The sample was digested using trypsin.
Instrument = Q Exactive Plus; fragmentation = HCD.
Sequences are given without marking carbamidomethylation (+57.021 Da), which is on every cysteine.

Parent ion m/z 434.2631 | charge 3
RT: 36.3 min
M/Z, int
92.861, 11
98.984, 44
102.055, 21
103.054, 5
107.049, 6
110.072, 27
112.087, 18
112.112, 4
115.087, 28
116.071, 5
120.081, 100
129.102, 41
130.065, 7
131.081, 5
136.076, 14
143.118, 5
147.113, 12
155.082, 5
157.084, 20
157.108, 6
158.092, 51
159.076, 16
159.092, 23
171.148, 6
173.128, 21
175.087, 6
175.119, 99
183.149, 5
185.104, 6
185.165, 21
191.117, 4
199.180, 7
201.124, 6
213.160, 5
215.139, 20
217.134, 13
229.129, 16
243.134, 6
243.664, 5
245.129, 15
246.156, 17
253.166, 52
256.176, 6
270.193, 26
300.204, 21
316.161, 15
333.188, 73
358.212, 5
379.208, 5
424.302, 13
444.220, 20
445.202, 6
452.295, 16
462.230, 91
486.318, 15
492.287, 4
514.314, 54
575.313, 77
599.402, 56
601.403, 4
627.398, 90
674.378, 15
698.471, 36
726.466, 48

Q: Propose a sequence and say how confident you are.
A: LRPFLVIESAR
Estimated probability: 0.99

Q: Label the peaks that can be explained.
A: y1 175.12; y2 246.16; y3 333.19; y4 462.23; y5 575.31; y6 674.38; b2 270.19; b4 514.31; b5 627.40; b6 726.47; y1-18 157.11; y1-17 158.09; y2-17 229.13; y3-17 316.16; y4-18 444.22; y4-17 445.20; b2-17 253.17; a4 486.32; a5 599.40; a6 698.47; internal SA-28 131.08; internal SA 159.08; internal LV-28 185.17; internal LV 213.16; internal IE-28 215.14; internal PF-28 217.13; internal IE 243.13; internal PF 245.13; internal PFL 358.21; immonium E 102.06; immonium R-17 112.09; immonium F 120.08

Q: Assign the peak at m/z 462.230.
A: That's y4 at m/z 462.230, in other words the last 4 residues (ESAR), charge 1+.

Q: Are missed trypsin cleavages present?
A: None were missed.

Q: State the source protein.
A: Probable farnesyl diphosphate synthase (ispA, A0A9W6LRM1, Methylocystis echinoides), residues 59 to 69 (shared; other genes: 2).

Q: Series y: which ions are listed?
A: y1, y2, y3, y4, y5 and y6.